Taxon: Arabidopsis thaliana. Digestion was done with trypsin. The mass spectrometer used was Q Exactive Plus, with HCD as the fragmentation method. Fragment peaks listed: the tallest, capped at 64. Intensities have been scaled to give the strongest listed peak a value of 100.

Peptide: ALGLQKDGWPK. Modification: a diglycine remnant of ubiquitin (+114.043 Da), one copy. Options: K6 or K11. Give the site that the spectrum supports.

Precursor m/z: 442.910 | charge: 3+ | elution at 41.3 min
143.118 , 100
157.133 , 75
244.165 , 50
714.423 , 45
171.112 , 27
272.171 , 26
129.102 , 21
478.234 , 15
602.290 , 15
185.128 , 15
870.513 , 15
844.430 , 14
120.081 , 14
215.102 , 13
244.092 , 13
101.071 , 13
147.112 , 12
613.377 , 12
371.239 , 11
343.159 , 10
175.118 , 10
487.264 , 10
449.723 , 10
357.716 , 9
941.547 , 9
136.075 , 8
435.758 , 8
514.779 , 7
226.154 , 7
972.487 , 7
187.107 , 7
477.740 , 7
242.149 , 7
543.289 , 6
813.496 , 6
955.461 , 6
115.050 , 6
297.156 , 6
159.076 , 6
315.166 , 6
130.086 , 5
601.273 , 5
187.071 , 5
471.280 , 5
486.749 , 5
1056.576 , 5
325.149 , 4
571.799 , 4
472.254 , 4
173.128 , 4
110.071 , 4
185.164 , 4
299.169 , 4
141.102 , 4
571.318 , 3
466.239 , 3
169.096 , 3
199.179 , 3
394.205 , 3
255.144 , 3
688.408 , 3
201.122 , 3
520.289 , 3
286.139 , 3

The modification lies on K6, hence ALGLQK(gg)DGWPK. The assignment to K6 agrees with y(1) at 147.112, y(2) at 244.165 and y(5) at 602.290, while the assignment to K11 does not.

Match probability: 99%
Fragment assignments: 157.133 a(2); 244.165 y(2); 129.102 y(1)-18; 478.234 y(7)-17^2; 602.290 y(5); 185.128 b(2); 844.430 y(6); 101.071 immonium Q; 147.112 y(1); 487.264 y(4); 226.154 y(2)-18; 972.487 y(7); 477.740 y(7)-18^2; 242.149 b(3); 543.289 y(8)^2; 955.461 y(7)-17; 130.086 y(1)-17; 601.273 internal-K(gg)DGW; 486.749 y(7)^2; 571.799 y(9)^2; 299.169 internal-GLQ